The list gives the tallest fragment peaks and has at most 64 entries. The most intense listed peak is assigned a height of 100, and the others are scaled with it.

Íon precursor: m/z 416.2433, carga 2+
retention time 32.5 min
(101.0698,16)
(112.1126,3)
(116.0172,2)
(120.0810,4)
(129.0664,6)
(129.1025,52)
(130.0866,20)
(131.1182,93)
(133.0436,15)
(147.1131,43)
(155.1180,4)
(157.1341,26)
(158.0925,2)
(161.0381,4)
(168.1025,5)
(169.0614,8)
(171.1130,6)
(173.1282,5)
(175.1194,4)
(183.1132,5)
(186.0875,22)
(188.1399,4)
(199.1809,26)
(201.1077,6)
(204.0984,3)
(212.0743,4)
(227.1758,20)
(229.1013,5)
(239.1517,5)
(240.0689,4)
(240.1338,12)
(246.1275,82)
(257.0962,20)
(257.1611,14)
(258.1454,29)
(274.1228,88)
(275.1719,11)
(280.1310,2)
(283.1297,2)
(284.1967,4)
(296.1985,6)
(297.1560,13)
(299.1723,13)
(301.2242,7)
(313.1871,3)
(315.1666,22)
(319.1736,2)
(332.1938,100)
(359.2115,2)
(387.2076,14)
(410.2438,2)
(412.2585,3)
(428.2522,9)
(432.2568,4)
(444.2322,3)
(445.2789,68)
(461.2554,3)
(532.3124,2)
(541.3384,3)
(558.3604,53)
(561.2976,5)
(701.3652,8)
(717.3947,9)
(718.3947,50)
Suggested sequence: LC[Carbamidomethyl]IIGQK
Confidence: very strong, 99%
Lower-ranked matches: n/a
Chemical formula: C36H66N10O10S; Calculated mass: 830.4684 Da; Precursor error: +4.4 ppm; Protein: CobW C-terminal domain-containing protein (HMPREF9195_02029, A0AA87TE72); Precursor neutral mass: 830.472 Da
Identified fragments: 332.1938 (y3) | 274.1228 (b2) | 246.1275 (a2) | 445.2789 (y4) | 558.3604 (y5) | 129.1025 (y1-H2O) | 718.3947 (y6) | 147.1131 (y1) | 258.1454 (y2-NH3) | 199.1809 (II-CO internal) | 186.0875 (GQ internal) | 315.1666 (y3-NH3) | 227.1758 (II internal) | 130.0866 (y1-NH3) | 101.0698 (imm. Q) | 133.0436 (imm. C(cam)) | 257.1611 (y2-H2O) | 387.2076 (b3) | 299.1723 (IGQ internal) | 275.1719 (y2) | 428.2522 (y4-NH3) | 701.3652 (y6-NH3) | 171.1130 (IG internal) | 284.1967 (IIG internal) | 444.2322 (C[Carbamidomethyl]IIG internal) | 412.2585 (IIGQ internal) | 541.3384 (y5-NH3) | 158.0925 (GQ-CO internal) | 359.2115 (a3)

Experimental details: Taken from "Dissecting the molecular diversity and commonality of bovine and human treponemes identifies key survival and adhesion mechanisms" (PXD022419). The sample: material: cell pellet. The peptides result from digestion with trypsin. Recorded on Q Exactive.